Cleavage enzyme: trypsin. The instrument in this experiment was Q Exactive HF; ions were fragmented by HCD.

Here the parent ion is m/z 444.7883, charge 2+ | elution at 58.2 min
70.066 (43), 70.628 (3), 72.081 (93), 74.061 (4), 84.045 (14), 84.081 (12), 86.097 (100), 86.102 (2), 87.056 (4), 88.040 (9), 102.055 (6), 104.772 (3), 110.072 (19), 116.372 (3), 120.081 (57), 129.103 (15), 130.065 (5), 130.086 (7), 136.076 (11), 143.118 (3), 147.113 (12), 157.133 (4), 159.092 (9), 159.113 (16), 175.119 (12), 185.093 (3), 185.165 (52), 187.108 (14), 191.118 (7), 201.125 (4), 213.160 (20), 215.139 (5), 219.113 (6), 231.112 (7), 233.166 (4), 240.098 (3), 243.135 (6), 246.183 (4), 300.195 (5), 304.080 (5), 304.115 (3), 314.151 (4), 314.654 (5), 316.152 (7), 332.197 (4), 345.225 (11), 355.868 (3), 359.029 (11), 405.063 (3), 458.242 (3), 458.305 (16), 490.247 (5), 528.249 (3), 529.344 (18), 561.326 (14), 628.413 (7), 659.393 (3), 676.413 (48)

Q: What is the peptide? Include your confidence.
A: VLFALGIR (almost certain, 99%)

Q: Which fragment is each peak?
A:
86.097 → immonium L/I
72.081 → immonium V
120.081 → immonium F
185.165 → a2
676.413 → y6
213.160 → b2
529.344 → y5
458.305 → y4
175.119 → y1
345.225 → y3
191.118 → int. FA-28
219.113 → int. FA
332.197 → int. LFA
659.393 → y6-17